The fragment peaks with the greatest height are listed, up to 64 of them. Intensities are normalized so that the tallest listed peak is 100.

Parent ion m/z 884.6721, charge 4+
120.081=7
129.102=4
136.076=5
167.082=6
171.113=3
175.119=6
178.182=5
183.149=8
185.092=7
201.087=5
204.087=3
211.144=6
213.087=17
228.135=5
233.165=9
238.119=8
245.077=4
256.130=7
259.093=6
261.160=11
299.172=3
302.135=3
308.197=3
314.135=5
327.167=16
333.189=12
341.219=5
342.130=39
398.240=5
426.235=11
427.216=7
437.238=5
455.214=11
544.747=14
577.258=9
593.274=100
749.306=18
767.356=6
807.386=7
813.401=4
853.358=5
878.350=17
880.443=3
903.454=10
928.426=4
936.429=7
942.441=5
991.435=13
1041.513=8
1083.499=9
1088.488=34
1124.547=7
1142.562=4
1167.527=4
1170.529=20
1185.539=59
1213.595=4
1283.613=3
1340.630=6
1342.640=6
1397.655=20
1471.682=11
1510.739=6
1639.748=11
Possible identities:
1. LGLGIDEDEVTAEEPSAAVPDEIPPLEGDEDASR | 99%
Modified residues: none
Matched intensity: 76%
Bond coverage: 18 of 33
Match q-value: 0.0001
Measured neutral mass: 3534.659 Da
Residues the ladder does not order: L1-G2, L3-G4, I5-D8, P15-V19, P20-I23, G28-D29, E30-D31, A32-S33
Annotation:
* 167.08 = int. PS-H2O
* 171.11 = b2
* 175.12 = y1
* 183.15 = int. IP-CO
* 185.09 = int. PS
* 201.09 = int. AE
* 211.14 = int. IP
* 213.09 = int. PD
* 228.14 = int. GLG
* 238.12 = int. PSA-H2O
* 245.08 = int. DE
* 256.13 = int. PSA
* 259.09 = int. EE
* 302.14 = int. TAE
* 308.20 = int. IPP
* 314.14 = int. EPS
* 327.17 = int. PSAA
* 333.19 = y3
* 341.22 = b4
* 342.13 = int. PDE
* 426.24 = int. PSAAV
* 437.24 = int. EIPP
* 455.21 = int. PDEI
* 544.75 = y10^2
* 577.26 = y5
* 593.27 = y11^2
* 749.31 = y7
* 813.40 = b8
* 878.35 = y8
* 942.44 = b9
* 991.44 = y9
* 1041.51 = b10
* 1088.49 = y10
* 1124.55 = b11-H2O
* 1142.56 = b11
* 1167.53 = y11-H2O
* 1185.54 = y11
* 1213.60 = b12
* 1342.64 = b13
* 1471.68 = b14
* 1639.75 = y15

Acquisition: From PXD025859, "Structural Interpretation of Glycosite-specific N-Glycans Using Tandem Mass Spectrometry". Recorded for this sample: organism: Mus musculus; material: brain; treatment: hexosaminidase. Enzyme used for proteolysis: trypsin. For these measurements the instrument was Orbitrap Fusion Lumos and fragmentation was done by HCD.